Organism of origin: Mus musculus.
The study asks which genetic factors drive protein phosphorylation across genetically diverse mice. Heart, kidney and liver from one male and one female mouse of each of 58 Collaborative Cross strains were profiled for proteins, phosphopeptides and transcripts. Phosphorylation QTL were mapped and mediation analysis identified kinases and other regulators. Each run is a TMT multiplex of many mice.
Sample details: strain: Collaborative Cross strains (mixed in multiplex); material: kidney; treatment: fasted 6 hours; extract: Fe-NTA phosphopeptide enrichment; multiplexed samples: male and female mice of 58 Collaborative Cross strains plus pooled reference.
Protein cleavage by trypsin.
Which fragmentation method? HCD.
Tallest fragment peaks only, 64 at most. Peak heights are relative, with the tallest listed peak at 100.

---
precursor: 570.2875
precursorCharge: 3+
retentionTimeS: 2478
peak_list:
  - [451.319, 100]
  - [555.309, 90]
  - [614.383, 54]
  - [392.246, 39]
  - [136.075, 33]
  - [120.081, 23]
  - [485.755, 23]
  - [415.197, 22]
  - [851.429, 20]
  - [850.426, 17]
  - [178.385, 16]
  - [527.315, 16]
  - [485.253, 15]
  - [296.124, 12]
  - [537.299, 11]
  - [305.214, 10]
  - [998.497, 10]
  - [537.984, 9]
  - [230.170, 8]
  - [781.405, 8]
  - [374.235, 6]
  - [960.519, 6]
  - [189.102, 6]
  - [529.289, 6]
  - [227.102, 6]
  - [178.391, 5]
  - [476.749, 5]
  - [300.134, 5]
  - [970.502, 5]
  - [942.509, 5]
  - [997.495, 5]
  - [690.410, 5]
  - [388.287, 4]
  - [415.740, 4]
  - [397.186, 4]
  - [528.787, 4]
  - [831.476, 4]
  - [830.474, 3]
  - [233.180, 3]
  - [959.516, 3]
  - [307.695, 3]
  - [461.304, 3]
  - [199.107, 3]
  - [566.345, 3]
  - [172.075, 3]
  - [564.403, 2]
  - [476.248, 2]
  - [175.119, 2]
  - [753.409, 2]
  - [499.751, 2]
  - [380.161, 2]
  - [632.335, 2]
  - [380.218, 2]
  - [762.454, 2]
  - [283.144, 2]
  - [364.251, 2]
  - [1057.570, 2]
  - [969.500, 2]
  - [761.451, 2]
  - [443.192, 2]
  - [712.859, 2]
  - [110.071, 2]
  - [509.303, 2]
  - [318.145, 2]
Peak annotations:
  120.081 imm. F
  136.075 imm. Y
  199.107 internal PE-CO
  227.102 internal PE
  305.214 cleaved tag
  307.695 y2^2
  364.251 a1
  392.246 b1
  415.740 y4-H3PO4^2
  451.319 y1
  527.315 a2
  528.787 y6-H3PO4^2
  537.299 b2-H2O
  555.309 b2
  614.383 y2
  753.409 a4
  761.451 y3
  781.405 b4
  830.474 y4-H3PO4
  850.426 b5-H3PO4
  959.516 y5-H3PO4
  997.495 b6-H3PO4
Ranking: {"(+304.21)-SYPES(+79.97)FYK(+304.21)": "99%"}
PTMs: a TMTpro tag on the N-terminus, phosphorylation on S5 and a TMTpro tag on K8
Elemental formula: C65[13C]14H116N11[15N]4O24P
Calculated mass: 1707.8406 Da
Precursor error: +0.0 ppm
Protein: Occludin (Ocln, Q61146)
Protein positions: 334-341
Observed mass: 1707.841 Da